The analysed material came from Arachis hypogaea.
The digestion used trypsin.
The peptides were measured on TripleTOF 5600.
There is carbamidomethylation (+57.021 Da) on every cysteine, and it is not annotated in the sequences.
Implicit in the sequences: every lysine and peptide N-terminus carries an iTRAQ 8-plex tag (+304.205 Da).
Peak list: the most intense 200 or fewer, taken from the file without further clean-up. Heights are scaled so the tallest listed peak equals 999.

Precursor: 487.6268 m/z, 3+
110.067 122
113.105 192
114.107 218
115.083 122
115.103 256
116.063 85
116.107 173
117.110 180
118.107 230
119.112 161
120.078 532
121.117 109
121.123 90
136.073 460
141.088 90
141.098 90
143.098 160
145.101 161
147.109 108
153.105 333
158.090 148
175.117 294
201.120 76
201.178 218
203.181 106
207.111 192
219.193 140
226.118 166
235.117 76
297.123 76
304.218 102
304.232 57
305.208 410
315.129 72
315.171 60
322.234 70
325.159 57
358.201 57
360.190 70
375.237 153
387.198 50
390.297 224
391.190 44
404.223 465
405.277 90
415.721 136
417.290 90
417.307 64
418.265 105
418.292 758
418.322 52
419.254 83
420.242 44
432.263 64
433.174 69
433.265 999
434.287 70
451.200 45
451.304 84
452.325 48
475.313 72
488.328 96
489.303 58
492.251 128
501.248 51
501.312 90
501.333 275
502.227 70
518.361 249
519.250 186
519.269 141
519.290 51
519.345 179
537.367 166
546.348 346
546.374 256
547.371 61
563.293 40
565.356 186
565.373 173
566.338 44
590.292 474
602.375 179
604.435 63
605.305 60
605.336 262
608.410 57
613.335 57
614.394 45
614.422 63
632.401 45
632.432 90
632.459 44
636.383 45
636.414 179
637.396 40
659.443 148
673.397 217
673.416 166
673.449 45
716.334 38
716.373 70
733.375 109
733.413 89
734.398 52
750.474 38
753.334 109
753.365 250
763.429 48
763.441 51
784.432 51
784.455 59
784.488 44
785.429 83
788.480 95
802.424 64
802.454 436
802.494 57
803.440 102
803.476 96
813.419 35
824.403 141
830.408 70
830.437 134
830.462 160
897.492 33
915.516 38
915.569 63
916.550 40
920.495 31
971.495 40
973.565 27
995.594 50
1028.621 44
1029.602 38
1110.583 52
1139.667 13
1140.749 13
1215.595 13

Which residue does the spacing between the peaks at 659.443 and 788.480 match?
The residue mass of glutamate (E) is 129.043, which matches the gap of 129.037.

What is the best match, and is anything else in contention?
QLIEANLSLR
Posterior probability: 99%
Also possible: none in contention

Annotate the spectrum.
tag reporter = 113.11, tag reporter = 114.11, tag reporter = 115.10, tag reporter = 116.11, tag reporter = 117.11, tag reporter = 118.11, tag reporter = 119.11, tag reporter = 121.12, y1-17 = 158.09, y1 = 175.12, internal EAN = 315.13, y3-17 = 358.20, y3 = 375.24, a1 = 405.28, b1 = 433.27, a2 = 518.36, b2 = 546.35, b3 = 659.44, y6 = 673.40, y7-18 = 784.43, y7-17 = 785.43, b4 = 788.48, y7 = 802.45, y8 = 915.52, b6 = 973.57, y9 = 1028.62

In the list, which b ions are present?
b1, b2, b3, b4 and b6.

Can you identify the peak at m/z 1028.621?
That's y9 at m/z 1028.621, in other words the last 9 residues (LIEANLSLR), charge 1+.

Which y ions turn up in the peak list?
y1, y3, y6, y7, y8 and y9.

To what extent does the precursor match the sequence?
That is an error of -5.4 ppm, since the calculated m/z is 487.6295.